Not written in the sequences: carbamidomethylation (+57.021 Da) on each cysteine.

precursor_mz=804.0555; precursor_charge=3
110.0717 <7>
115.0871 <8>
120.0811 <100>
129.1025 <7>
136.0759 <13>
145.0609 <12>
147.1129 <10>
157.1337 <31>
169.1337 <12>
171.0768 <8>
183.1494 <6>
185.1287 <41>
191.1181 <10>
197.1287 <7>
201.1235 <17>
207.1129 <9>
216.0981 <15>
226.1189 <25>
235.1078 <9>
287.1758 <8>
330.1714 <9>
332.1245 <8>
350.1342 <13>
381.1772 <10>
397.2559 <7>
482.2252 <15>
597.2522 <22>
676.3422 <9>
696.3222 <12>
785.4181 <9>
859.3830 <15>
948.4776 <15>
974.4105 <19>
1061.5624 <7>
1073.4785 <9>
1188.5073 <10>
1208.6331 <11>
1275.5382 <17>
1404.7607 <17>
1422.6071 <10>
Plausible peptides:
#1 SGAFDDSTPQPVFIYTTAN[Deamidated]HIK [high]
Mods: deamidation on N19
Matched intensity: 38%
Bond coverage: 9 of 21
Observed mass: 2409.145 Da
Order taken from the database: S1-G2, F4-Q10, P11-V12, T16-N19, H20-I21
Annotated peaks:
* 147.1129 = y1+
* 397.2559 = y3+
* 785.4181 = y7+
* 948.4776 = y8+
* 1061.5624 = y9+
* 1208.6331 = y10+
* 1404.7607 = y12+
* 145.0609 = b2+
* 216.0981 = b3+
* 129.1025 = y1-H2O+
* 110.0717 = immonium H
* 120.0811 = immonium F
* 136.0759 = immonium Y

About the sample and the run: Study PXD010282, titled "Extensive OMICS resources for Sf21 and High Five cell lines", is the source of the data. The study's record names Spodoptera frugiperda and Trichoplusia ni. The proteins underwent trypsin digestion. Fragment peaks have been charge-reduced to 1+ wherever their charge could be determined.